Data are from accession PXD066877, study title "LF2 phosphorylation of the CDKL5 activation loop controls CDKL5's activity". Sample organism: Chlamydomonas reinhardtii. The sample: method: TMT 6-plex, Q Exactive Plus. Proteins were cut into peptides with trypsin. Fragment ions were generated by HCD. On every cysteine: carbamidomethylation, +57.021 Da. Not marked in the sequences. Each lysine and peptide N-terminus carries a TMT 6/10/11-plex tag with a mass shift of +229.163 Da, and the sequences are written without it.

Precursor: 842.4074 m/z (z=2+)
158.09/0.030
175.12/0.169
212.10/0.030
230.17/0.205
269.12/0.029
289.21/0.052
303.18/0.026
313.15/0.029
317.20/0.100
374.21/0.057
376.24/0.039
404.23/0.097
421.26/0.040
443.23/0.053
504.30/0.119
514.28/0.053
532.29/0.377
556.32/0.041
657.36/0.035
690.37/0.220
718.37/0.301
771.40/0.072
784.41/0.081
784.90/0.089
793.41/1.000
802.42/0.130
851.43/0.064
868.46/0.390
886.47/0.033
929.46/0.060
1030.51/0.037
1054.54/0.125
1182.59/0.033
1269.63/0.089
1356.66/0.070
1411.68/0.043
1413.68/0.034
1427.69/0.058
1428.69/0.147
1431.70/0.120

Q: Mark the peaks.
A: 175.12 -> y1 | 303.18 -> y2 | 374.21 -> y3 | 317.20 -> b1 | 404.23 -> b2 | 532.29 -> b3 | 718.37 -> b4 | 929.46 -> b6 | 1030.51 -> b7 | 158.09 -> y1-NH3 | 443.23 -> y4-H3PO4 | 556.32 -> y5-H3PO4 | 657.36 -> y6-H3PO4 | 771.40 -> y7-H3PO4 | 868.46 -> y8-H3PO4 | 1054.54 -> y9-H3PO4 | 1182.59 -> y10-H3PO4 | 1269.63 -> y11-H3PO4 | 514.28 -> b3-H2O | 289.21 -> a1 | 376.24 -> a2 | 504.30 -> a3 | 690.37 -> a4 | 793.41 -> p-H3PO4++ | 212.10 -> int PN | 313.15 -> int PNT | 230.17 -> intact tag

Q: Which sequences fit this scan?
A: SSQWPNTLS[Phospho]AQR [99%]

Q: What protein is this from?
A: Trichohyalin-plectin-homology domain-containing protein (CHLRE_02g078550v5, A0A2K3E0E3), residues 42 to 53.

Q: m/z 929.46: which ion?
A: The peak at m/z 929.46 is b6: the first 6 residues (SSQWPN), charge 1+.

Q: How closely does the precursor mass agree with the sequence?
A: The calculated m/z is 842.4063, so the error is +1.3 ppm.